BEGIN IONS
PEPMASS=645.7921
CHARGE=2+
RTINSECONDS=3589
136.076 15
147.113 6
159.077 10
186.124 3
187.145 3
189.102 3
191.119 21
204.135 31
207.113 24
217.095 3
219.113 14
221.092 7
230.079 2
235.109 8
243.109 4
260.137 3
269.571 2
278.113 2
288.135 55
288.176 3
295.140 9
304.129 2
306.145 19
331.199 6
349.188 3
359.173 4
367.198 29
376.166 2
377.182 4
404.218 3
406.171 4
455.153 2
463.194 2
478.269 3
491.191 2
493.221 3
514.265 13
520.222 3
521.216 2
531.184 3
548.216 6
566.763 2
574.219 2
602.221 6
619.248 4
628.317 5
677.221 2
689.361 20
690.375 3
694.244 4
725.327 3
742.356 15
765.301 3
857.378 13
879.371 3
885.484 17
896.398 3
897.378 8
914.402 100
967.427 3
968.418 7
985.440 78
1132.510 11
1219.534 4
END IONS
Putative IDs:
- ASFAGDNNFYGK	99%
Modifications: none
Monoisotopic mass: 1289.5677 Da
Mass error: +1.5 ppm
Share of listed intensity explained: 80%
Cleavages seen: 11 of 11
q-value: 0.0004
Protein: Probable methylmalonate-semialdehyde/malonate-semialdehyde dehydrogenase [acylating], mitochondrial (BV898_15047, A0A9X6NBU1)
Protein positions: 482-493
Neutral mass: 1289.570 Da
Explained peaks: y8 = 914.402 | y9 = 985.440 | b3-18 = 288.135 | y2 = 204.135 | y3 = 367.198 | int SF-28 = 207.113 | int FA-28 = 191.119 | b3 = 306.145 | Imm-Y = 136.076 | y6 = 742.356 | int FA = 219.113 | y4 = 514.265 | y7 = 857.378 | y10 = 1132.510 | b2 = 159.077 | int SF = 235.109 | y8-17 = 897.378 | int YG = 221.092 | y9-17 = 968.418 | y1 = 147.113 | y5 = 628.317 | y11 = 1219.534 | b4 = 377.182 | b4-18 = 359.173 | y9-18 = 967.427 | y8-18 = 896.398 | y2-18 = 186.124 | y9(2+) = 493.221 | y3-18 = 349.188 | y6-17 = 725.327 | y10(2+) = 566.763 | int DN = 230.079 | int DNNF = 491.191

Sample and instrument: Species in the dataset: Ramazzottius varieornatus and Hypsibius exemplaris. Conditions of this sample: material: storage cells; treatment: starved 48 h. Cleaved with trypsin. For these measurements the instrument was Orbitrap Exploris 480 and fragmentation was done by HCD.